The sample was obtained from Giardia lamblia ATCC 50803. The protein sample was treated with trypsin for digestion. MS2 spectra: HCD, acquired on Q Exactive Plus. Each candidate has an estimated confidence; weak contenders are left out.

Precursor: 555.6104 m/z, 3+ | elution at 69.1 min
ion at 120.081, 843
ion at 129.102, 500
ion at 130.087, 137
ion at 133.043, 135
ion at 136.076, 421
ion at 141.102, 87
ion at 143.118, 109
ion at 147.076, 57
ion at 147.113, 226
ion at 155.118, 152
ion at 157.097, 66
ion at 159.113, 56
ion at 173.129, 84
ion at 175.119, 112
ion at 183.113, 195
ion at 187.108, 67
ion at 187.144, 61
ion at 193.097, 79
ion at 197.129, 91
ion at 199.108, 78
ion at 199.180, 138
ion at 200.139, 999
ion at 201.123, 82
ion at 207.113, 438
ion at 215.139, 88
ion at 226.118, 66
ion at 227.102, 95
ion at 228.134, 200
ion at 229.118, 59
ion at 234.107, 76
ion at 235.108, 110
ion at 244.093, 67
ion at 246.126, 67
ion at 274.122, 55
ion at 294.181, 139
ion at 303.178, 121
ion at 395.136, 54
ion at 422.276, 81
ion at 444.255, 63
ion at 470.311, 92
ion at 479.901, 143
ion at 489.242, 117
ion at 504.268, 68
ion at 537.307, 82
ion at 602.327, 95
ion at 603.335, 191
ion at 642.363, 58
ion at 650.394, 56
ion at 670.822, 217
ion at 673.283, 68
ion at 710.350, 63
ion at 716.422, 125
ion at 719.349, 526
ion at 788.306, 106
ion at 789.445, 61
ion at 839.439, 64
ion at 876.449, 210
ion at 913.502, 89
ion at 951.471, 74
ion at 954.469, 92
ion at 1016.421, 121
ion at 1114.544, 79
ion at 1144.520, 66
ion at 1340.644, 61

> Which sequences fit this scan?
NIPPEYADDLDKFK - secure

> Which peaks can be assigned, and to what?
imm(F) 120.081, y1-H2O 129.102, y1-NH3 130.087, imm(Y) 136.076, y1 147.113, int. PE-CO 199.108, a2 200.139, int. DL-CO 201.123, int. YA-CO 207.113, int. PE 227.102, b2 228.134, int. DL 229.118, int. YA 235.108, y2 294.181, y3 422.276, y12³⁺ 479.901, y4 537.307, y5 650.394, y11²⁺ 670.822, int. PPEYAD 673.283, y12-H2O²⁺ 710.350, y12²⁺ 719.349, y8 951.471, y9 1114.544, y11 1340.644